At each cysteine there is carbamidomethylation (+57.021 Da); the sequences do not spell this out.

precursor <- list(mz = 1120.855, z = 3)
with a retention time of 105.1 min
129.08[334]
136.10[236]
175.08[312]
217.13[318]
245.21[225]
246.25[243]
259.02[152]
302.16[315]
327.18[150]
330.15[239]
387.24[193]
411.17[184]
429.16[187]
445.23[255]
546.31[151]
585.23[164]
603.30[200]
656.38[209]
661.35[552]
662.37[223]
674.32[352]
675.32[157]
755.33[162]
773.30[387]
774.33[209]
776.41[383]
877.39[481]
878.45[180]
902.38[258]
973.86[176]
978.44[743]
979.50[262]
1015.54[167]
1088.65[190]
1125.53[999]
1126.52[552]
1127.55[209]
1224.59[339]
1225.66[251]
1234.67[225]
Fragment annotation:
1125.53  y10
978.44  y9
1126.52  y10+i
661.35  y6
877.39  y8
773.30  b8
776.41  y7
674.32  b7
1224.59  y11
129.08  b2
302.16  b6²⁺
175.08  y1
979.50  y9+i
445.23  y4
1225.66  y11+i
246.25  y2
136.10  imm(Y)
662.37  y6+i
774.33  b8+i
603.30  b6
387.24  b8²⁺
878.45  y8+i
973.86  y18²⁺
585.23  b6-H2O
755.33  b8-H2O
675.32  b7+i
327.18  b4-H2O
Top hit: AGSEEEAVQIANDTPFGLGSYVFTTDSEQAAR (very likely, 90%)
Mods: none; Theoretical neutral mass: 3359.5430 Da; Bonds covered: 14 of 31; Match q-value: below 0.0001; Precursor neutral mass: 3359.543 Da; Stretches of unproven order: A1-G2, S3-E6, Q9-T14, P15-Y21, S27-E28, Q29-A30

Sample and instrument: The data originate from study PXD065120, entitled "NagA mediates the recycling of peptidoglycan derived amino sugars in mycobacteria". Sample from Mycolicibacterium smegmatis. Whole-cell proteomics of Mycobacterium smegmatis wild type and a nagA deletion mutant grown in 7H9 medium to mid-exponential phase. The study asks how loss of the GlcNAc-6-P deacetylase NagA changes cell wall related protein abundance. Sample details: material: whole cells; medium: Middlebrook 7H9; time: mid-exponential phase (OD600 0.8); genotype: nagA deletion mutant. Digested with trypsin. The experiment used Orbitrap Fusion as its mass spectrometer. The fragment scans are low resolution (about ±0.5 m/z).